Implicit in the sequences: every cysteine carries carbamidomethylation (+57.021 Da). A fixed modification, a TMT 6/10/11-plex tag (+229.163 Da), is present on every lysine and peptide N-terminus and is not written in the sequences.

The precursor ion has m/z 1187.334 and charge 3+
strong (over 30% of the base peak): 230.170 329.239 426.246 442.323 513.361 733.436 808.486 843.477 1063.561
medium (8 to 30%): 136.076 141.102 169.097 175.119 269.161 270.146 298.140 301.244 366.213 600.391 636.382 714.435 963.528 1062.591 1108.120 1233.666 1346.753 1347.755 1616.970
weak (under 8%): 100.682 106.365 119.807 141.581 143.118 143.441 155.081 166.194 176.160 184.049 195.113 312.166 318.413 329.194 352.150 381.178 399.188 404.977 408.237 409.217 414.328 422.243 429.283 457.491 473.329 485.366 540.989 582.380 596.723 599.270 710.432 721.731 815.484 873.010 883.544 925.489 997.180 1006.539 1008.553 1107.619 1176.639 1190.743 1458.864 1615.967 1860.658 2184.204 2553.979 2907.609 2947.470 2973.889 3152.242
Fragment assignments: Y immonium = 136.076; internal PA-CO = 141.102; internal PG = 155.081; internal PA = 169.097; y1 = 175.119; internal PP = 195.113; cleaved tag = 230.170; internal PAE = 298.140; a1 = 301.244; y3-NH3 = 312.166; y3 = 329.194; b1 = 329.239; internal PAET = 399.188; y4-H2O = 408.237; y4-NH3 = 409.217; a2 = 414.328; y4 = 426.246; b2 = 442.323; a3 = 485.366; b3 = 513.361; b4-H2O = 582.380; internal PAETAE = 599.270; b4 = 600.391; y6 = 636.382; y11++ = 710.432; b5 = 714.435; y7 = 733.436; y13++ = 808.486; a6 = 815.484; b6 = 843.477; y14++ = 873.010; internal PVKVSE[+14.0157] = 883.544; y9 = 963.528; b7 = 1006.539; y10 = 1062.591; b8 = 1063.561; y19++ = 1107.619; b9 = 1176.639; b10 = 1233.666; b11 = 1346.753; b11 isotope = 1347.755; y13 = 1615.967
Peptide call: VLASNEYGIGLPAETAEPVKVSE[+14.0157]PPLPPGR
Estimated probability: 90%
Calculated mass: 3558.9703 Da
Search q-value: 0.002
Source protein: Titin (Ttn, A2ASS6)
Protein positions: 27061-27090
Protein's organism: Mus musculus
Neutral mass: 3558.980 Da
Order not fixed by the main ion series: P12-A16, P18-V19, S22-E23, P25-L26, P28-G29

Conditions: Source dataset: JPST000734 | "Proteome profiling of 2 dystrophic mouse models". The sample under study is from Mus musculus. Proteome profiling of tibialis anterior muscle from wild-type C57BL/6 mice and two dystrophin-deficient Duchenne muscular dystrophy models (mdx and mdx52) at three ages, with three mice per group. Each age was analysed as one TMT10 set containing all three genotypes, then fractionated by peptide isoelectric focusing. Recorded for this sample: strain: C57BL/6 background; material: tibialis anterior muscle; health: mixed: healthy and Duchenne muscular dystrophy models; multiplexed genotypes: wild type, mdx, mdx52 (3 mice each); fraction: IEF fraction 72. enzyme=trypsin. Instrument used: Q Exactive. Fragmentation used: HCD.